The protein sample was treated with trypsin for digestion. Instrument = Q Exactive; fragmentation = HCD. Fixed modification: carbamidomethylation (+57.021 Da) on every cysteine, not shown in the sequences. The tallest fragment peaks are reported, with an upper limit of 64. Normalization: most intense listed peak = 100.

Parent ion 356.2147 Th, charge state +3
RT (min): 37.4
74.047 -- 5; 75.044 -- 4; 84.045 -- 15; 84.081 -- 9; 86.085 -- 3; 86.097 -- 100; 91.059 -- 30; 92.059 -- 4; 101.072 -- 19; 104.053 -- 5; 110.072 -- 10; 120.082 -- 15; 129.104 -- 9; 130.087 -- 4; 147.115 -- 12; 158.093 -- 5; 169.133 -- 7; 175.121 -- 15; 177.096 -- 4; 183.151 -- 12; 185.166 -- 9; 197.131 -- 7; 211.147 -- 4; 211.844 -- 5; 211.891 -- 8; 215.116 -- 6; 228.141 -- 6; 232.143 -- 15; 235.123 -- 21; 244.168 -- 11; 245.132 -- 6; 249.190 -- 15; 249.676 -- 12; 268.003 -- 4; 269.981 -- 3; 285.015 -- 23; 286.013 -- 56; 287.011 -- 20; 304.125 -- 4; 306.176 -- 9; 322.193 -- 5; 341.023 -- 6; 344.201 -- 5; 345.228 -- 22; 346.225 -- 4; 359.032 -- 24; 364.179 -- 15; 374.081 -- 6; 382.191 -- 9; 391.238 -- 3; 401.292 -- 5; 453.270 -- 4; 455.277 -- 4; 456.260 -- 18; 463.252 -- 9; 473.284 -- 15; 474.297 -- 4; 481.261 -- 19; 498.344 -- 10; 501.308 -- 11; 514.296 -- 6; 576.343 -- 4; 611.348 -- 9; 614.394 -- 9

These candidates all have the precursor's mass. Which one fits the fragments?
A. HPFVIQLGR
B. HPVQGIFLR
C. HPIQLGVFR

It is A, HPFVIQLGR. How many b and y ions match? 7 for A, 2 for B and 3 for C.

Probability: 99%
Labelled peaks:
86.097	L/I immonium
345.228	y(3)
235.123	b(2)
101.072	Q immonium
481.261	b(4)
456.260	y(4)-NH3
120.082	F immonium
364.179	b(3)-H2O
175.121	y(1)
473.284	y(4)
84.045	Q-NH3 immonium
232.143	y(2)
110.072	H immonium
463.252	b(4)-H2O
382.191	b(3)
215.116	y(2)-NH3
158.093	y(1)-NH3
344.201	internal PFV
455.277	y(4)-H2O